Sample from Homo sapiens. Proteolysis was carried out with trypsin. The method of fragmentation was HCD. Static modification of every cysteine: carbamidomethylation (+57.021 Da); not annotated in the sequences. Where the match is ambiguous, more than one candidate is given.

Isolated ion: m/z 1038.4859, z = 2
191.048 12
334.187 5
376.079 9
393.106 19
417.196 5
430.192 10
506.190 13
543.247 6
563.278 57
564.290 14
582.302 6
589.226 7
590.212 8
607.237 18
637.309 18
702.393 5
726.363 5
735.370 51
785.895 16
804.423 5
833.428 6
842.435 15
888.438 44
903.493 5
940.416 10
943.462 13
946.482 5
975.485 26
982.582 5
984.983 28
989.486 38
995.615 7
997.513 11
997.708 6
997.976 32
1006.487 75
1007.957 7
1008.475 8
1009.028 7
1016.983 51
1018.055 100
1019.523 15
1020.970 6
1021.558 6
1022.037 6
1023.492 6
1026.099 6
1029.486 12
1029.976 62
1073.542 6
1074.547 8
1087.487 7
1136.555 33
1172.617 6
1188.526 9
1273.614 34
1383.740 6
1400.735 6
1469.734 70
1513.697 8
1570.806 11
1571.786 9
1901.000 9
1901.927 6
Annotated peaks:
563.278,y5+
888.438,y8+ +PLD
989.486,y9+ +T
1136.555,y10+ +F
1273.614,y11+ +H
637.309,y11++
1469.734,y13+ +PV
735.370,y13++
785.895,y14++ +T
842.435,y15++ +L
943.462,y17++ +SD
191.048,b1+ +[+43.0058]-M[+15.9949]
393.106,b3+ +SD
506.190,b4+ +L
607.237,b5+ +T
940.416,b8+ +PVH
1087.487,b9+ +F
1188.526,b10+ +T
1513.697,b13+ +PLD
726.363,y13-H2O++
833.428,y15-H2O++
589.226,b5-H2O+
1023.492,b9-CH4SO+
1006.487,prec-CH4SO++
1029.486,prec-H2O++
1029.976,prec-NH3++
334.187,internal PVH
417.196,internal SDLT
582.302,internal PVHFT
Putative peptide: [+43.0058]-M[+15.9949]SDLTPVHFTPLDSSVDR
Certainty: 0.99
Chemical formula: C88H138N24O32S
Calculated mass: 2074.9630 Da
Mass error: -2.8 ppm
Matched intensity: 59%
From protein: Nitric oxide synthase-interacting protein (NOSIP, Q9Y314)
Residues: 194-211
Protein's organism: Homo sapiens
Precursor neutral mass: 2074.957 Da
Order not shown by the fragments: S2-D3, P6-V7, P11-D13, S14-R18